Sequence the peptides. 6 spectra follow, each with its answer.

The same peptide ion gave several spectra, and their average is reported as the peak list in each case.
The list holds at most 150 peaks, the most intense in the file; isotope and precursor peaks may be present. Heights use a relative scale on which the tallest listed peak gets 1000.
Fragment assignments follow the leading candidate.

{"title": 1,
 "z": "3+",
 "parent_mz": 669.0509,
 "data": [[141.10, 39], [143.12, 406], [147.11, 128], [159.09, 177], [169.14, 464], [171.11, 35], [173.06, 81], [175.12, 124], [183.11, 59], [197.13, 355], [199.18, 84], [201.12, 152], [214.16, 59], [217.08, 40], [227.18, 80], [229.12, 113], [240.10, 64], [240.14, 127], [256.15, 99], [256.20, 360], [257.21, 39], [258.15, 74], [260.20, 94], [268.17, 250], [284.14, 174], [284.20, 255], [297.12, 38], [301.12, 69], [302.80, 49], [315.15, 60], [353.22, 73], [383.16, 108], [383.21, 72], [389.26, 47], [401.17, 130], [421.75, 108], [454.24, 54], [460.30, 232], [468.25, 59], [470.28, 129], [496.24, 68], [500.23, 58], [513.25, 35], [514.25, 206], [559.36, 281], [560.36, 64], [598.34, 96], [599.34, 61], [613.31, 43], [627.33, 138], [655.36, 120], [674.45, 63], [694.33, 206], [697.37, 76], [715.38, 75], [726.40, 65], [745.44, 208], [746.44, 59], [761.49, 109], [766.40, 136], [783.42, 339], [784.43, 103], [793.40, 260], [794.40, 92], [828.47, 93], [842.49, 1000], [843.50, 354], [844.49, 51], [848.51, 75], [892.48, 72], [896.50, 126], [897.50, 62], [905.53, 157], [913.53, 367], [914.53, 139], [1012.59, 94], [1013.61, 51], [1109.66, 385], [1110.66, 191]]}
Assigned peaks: y1 175.12, y3 389.26, y4 460.30, y5 559.36, y6 745.44, y7 842.49, y7^2 421.75, y8 913.53, y9 1012.59, y10 1109.66, b1 171.11, b2 284.20, b3 470.28, b4 598.34, b5 655.36, b6 726.40, b7 783.42, b8 896.50, b7-17 766.40, a1 143.12, a2 256.20, int. PV-28 169.14, int. PV 197.13, int. PW-28 256.15, int. GLP 268.17, int. PW 284.14, int. WQ 315.15, int. PWV 383.21, int. VAPW 454.24, immonium W 159.09, a2 isotope 257.21, y5 isotope 560.36, b4 isotope 599.34, y6 isotope 746.44, b7 isotope 784.43, y7 isotope 843.50, y7 2nd isotope 844.49, b8 isotope 897.50, y8 isotope 914.53, y9 isotope 1013.61, y10 isotope 1110.66
Proposed sequence: [Carbamidomethyl]-LLWQGAGLPVAPWVALTR
Reliability: 99%
Monoisotopic mass: 2004.1309 Da
Explained intensity: 69%
Cleavages seen: 16 of 17

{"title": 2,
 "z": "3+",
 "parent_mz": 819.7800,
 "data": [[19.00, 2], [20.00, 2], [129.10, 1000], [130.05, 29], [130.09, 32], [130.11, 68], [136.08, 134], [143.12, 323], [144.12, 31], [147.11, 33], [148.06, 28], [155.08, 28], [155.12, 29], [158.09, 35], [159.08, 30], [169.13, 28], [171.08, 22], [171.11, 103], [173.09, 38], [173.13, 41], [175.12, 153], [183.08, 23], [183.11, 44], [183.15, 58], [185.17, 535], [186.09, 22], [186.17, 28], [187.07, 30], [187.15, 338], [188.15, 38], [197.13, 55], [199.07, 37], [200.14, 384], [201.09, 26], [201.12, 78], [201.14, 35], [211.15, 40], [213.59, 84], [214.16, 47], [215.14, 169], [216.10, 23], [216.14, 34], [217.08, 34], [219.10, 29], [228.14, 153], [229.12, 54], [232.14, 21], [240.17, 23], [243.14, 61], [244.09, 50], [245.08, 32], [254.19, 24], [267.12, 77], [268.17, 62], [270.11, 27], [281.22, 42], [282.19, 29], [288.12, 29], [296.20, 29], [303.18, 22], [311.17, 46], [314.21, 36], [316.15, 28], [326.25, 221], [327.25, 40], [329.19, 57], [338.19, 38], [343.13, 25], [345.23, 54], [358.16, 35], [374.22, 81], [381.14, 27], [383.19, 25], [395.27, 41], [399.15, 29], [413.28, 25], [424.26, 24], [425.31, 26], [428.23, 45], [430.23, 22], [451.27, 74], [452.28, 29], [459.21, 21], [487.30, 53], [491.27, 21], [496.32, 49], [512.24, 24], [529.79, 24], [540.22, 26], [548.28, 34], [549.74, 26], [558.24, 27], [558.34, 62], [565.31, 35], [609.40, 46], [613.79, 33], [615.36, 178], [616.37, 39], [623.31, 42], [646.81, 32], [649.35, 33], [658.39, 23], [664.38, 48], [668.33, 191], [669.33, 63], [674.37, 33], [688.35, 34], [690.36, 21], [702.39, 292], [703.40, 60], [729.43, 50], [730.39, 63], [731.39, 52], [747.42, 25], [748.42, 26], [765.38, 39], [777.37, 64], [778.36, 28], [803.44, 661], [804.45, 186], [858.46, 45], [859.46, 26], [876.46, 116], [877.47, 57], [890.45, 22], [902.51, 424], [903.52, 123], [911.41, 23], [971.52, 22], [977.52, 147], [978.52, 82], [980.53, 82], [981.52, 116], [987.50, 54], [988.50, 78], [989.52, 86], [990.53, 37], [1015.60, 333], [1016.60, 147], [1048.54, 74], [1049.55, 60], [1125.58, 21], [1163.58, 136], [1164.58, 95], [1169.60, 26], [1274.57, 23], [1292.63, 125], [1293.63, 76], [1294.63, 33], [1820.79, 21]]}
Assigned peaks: y1 175.12, y2 232.14, y3 303.18, y4 374.22, y5 487.30, y6 558.34, y7 615.36, y8 702.39, y9 803.44, y10 902.51, y11 1015.60, y1-17 158.09, b19-17^2 977.52, int. SGA 216.10, int. IVT-18 296.20, int. IVT 314.21, int. IVI 326.25, int. SGAI 329.19, int. VIVT 413.28, int. IVIV 425.31, int. IVI isotope 327.25, y7 isotope 616.37, y8 isotope 703.40, y9 isotope 804.45, y10 isotope 903.52, y11 isotope 1016.60
Proposed sequence: QC[Carbamidomethyl]AQLHAAGHRIVIVTSGAIAAGR
Reliability: 90%
Monoisotopic mass: 2456.3183 Da
Explained intensity: 30%
Cleavages seen: 11 of 23

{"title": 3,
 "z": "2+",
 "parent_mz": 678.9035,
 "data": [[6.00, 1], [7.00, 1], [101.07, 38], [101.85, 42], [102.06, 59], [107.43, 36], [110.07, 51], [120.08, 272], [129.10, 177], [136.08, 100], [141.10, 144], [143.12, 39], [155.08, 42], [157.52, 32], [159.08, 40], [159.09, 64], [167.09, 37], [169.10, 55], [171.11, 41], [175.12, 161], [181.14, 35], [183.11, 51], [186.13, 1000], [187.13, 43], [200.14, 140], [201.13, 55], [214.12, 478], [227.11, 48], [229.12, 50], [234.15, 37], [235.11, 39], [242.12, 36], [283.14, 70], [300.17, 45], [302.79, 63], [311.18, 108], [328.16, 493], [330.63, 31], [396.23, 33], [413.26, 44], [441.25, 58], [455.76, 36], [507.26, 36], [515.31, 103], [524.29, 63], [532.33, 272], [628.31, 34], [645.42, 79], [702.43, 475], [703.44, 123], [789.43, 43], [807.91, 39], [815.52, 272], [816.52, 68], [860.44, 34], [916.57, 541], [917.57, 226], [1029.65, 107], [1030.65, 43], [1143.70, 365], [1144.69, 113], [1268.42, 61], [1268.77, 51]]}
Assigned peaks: y1 175.12, y4 532.33, y5 645.42, y6 702.43, y7 815.52, y8 916.57, y9 1029.65, y10 1143.70, b2 214.12, b3 328.16, b4 441.25, y4-17 515.31, b5-18 524.29, a2 186.13, a3 300.17, a4 413.26, int. LG-28 143.12, int. LG 171.11, immonium F 120.08, a2 isotope 187.13, y6 isotope 703.44, y7 isotope 816.52, y8 isotope 917.57, y9 isotope 1030.65, y10 isotope 1144.69
Proposed sequence: [Carbamidomethyl]-GVNITLGLPFIR
Reliability: 99%
Monoisotopic mass: 1355.7925 Da
Explained intensity: 73%
Cleavages seen: 8 of 11

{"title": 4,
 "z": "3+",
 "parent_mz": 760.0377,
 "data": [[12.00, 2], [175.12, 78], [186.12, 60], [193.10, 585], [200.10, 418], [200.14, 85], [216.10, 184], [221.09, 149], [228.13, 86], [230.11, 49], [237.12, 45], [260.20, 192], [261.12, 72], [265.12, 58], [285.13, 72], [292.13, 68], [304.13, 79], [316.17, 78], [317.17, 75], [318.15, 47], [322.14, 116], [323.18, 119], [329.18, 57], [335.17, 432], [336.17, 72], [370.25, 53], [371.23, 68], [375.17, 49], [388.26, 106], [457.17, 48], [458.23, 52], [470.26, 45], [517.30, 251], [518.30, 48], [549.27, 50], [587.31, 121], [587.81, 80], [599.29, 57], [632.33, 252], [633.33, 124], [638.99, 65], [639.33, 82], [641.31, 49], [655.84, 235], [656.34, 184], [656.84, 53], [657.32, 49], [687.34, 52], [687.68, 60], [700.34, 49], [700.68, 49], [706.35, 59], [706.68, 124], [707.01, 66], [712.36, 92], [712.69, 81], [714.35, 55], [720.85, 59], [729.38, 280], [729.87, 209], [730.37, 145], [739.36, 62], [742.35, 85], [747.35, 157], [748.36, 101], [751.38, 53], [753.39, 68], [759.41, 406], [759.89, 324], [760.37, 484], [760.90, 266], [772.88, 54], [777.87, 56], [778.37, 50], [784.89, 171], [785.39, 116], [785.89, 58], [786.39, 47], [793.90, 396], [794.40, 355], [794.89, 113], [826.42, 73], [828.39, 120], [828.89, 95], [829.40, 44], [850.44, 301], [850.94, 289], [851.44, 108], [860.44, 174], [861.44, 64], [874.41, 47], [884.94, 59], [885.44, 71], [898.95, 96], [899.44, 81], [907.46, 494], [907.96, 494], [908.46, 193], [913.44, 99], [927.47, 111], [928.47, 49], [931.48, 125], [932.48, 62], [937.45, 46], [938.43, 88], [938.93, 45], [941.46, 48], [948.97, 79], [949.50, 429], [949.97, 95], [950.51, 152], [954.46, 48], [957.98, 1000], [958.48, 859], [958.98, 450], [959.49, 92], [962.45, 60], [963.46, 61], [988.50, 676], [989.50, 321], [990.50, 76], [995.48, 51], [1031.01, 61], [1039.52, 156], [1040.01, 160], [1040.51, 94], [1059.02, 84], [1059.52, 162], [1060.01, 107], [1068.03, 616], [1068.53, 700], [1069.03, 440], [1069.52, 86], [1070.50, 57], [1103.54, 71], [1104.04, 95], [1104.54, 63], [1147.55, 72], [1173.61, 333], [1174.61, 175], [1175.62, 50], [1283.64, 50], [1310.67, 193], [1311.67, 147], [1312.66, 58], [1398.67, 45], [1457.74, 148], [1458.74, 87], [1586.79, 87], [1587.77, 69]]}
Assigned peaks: y2 260.20, y3 388.26, y4 517.30, y5 632.33, y6 747.35, y7 860.44, y8 931.48, y9 988.50, y13 1587.77, y18^3 712.69, b3 200.10, y3-18 370.25, y3-17 371.23, y15-18^2 898.95, y16-17^2 949.97, y17-18^2 1031.01, y18-18^2 1059.52, int. AGY 292.13, int. GYT-18 304.13, int. GYT 322.14, int. TNI 329.18, int. TNIE 458.23, y4 isotope 518.30, y5 isotope 633.33, y6 isotope 748.36, y7 isotope 861.44, y15-18^2 isotope 899.44, y8 isotope 932.48, y9 isotope 989.50, y9 2nd isotope 990.50, y18-18^2 isotope 1060.01
Proposed sequence: AAGYTNIEFHK[Carboxymethyl]GALDDEQLK
Reliability: 99%
Monoisotopic mass: 2277.0913 Da
Explained intensity: 19%
Cleavages seen: 11 of 19

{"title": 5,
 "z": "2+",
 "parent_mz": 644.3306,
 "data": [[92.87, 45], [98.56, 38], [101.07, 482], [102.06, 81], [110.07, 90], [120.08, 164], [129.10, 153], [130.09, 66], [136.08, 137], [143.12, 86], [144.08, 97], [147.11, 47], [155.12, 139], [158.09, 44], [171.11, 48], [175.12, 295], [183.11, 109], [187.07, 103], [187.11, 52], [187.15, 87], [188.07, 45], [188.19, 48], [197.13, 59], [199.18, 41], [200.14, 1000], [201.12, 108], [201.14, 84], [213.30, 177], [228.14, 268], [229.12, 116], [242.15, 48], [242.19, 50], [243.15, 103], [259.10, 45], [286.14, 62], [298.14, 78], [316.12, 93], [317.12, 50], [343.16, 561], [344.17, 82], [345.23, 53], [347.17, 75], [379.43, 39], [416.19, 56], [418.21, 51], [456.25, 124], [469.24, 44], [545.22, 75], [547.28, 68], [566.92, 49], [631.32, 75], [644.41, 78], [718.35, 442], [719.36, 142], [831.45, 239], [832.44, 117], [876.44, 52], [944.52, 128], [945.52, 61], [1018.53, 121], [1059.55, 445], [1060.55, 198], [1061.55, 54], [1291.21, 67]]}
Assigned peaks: y1 175.12, y3 347.17, y4 418.21, y6 631.32, y7 718.35, y8 831.45, y9 944.52, y10 1059.55, b2 229.12, y1-17 158.09, a1 102.06, a2 201.12, int. VAG 228.14, int. VAGD 343.16, int. VAGD isotope 344.17, y7 isotope 719.36, y8 isotope 832.44, y9 isotope 945.52, y10 isotope 1060.55, y10 2nd isotope 1061.55
Proposed sequence: [Carboxymethyl]-AVDLISNVAGDR
Reliability: 99%
Monoisotopic mass: 1286.6466 Da
Explained intensity: 43%
Cleavages seen: 8 of 11

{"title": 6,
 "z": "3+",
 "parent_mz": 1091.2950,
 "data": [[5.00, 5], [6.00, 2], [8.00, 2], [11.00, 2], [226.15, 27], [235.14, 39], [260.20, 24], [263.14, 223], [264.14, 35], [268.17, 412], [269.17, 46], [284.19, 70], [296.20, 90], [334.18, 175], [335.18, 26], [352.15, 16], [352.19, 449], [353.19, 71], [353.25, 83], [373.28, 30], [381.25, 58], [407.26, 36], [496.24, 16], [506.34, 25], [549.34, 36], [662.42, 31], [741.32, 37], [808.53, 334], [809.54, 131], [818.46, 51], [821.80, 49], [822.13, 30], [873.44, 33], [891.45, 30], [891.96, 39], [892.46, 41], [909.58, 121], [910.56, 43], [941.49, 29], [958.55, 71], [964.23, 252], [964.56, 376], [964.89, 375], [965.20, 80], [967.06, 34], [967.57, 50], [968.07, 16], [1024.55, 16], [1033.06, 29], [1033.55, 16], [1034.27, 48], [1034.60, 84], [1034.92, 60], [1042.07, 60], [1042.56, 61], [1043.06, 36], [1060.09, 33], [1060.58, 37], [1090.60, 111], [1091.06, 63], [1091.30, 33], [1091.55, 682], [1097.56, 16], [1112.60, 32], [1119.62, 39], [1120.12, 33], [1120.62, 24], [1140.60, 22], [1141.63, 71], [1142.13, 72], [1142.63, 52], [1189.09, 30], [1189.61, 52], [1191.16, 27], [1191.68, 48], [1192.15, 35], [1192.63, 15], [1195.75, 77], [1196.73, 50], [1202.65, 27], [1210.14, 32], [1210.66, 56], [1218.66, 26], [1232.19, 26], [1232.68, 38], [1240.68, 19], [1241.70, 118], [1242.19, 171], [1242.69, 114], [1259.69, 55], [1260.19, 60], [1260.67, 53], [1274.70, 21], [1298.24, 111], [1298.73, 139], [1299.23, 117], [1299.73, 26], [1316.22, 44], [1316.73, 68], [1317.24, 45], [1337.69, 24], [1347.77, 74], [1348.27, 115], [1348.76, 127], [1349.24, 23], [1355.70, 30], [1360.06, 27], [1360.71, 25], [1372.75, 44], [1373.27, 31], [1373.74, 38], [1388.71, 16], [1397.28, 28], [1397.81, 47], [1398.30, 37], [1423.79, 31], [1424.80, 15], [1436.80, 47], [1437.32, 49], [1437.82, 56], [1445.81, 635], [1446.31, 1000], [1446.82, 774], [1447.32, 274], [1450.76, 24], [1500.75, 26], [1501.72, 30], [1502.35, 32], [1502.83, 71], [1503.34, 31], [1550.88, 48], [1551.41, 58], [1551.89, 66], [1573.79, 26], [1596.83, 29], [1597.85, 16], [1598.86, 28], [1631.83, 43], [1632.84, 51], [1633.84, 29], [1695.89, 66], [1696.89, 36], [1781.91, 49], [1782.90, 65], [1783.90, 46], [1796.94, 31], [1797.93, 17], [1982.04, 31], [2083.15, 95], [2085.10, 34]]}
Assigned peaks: y2 260.20, y3 373.28, y8 808.53, y9 909.58, y11 1196.73, y17^2 967.57, y21^2 1191.68, y25^2 1397.81, y27^2 1502.83, y28^2 1551.41, y28^3 1034.60, b3 268.17, b4 381.25, y17-18^2 958.55, y26-18^2 1437.32, a4 353.25, prec^3 1091.30, int. PVV 296.20, int. VYA 334.18, int. PIPV 407.26, int. PIPVV 506.34, int. PPAAVL 549.34, b3 isotope 269.17, int. VYA isotope 335.18, y8 isotope 809.54, y17^2 isotope 968.07, y28^3 isotope 1034.92, y25^2 isotope 1398.30, y26-18^2 isotope 1437.82, y27^2 isotope 1503.34, y28^2 isotope 1551.89
Proposed sequence: GLPIPVVITVYADRSFTFVTK[Carboxymethyl]TPPAAVLLK
Reliability: 90%
Monoisotopic mass: 3270.8632 Da
Explained intensity: 20%
Cleavages seen: 11 of 29

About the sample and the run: The specimen is from Escherichia coli. The fragments were produced by HCD.